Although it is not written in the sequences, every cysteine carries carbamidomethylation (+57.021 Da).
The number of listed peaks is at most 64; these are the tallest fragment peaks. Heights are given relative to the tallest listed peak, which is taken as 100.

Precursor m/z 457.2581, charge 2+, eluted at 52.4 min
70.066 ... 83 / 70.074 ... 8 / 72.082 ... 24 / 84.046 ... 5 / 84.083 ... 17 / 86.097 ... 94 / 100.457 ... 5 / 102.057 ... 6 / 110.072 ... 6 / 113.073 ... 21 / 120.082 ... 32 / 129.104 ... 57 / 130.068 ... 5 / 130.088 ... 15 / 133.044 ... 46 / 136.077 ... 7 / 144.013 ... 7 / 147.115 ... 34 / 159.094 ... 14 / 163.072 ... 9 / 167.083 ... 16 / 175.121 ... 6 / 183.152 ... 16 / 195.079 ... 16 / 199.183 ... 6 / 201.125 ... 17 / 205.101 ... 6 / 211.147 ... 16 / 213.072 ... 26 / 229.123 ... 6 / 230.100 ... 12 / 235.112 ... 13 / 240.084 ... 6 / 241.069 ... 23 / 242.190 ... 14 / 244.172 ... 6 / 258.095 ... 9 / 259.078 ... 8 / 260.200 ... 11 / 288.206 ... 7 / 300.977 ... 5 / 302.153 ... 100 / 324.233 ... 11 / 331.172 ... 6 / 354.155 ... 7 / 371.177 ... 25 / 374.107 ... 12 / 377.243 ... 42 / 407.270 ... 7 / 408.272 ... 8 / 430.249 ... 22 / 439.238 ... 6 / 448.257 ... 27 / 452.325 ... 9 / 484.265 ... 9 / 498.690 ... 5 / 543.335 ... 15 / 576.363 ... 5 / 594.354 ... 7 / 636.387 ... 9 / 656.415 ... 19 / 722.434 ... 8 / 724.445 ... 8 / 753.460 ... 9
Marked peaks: 70.07 [imm P], 84.08 [imm K-NH3], 86.10 [imm L/I], 133.04 [a1], 159.09 [imm W], 183.15 [int. PL-CO], 205.10 [y1], 211.15 [int. PL], 230.10 [a2], 240.08 [b2-H2O], 242.19 [int. LK], 258.10 [b2], 302.15 [y2], 324.23 [int. PLL], 371.18 [b3], 377.24 [y6(2+)], 430.25 [y3], 448.26 [precursor-H2O(2+)], 452.33 [int. PLLK], 484.27 [b4], 543.34 [y4], 594.35 [b5-H2O], 656.42 [y5], 753.46 [y6]
Proposed peptide: CPLLKPW [almost certain, 99%]
Mods: only the fixed ones
Molecular formula: C44H68N10O9S
Calculated mass: 912.4891 Da
Intensity explained: 56%
Bond coverage: 6 of 6
From protein: Fructose-bisphosphate aldolase A (ALDOA, P04075)
Protein's organism: Homo sapiens
Neutral mass: 912.502 Da

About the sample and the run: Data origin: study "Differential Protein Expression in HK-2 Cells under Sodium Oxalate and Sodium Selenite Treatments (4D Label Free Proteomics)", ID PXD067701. Species sampled: Homo sapiens. Sample conditions: strain: HK-2; material: cells; treatment: sodium oxalate. Enzymatic digestion was performed using trypsin. Data were collected with HCD fragmentation on Q Exactive.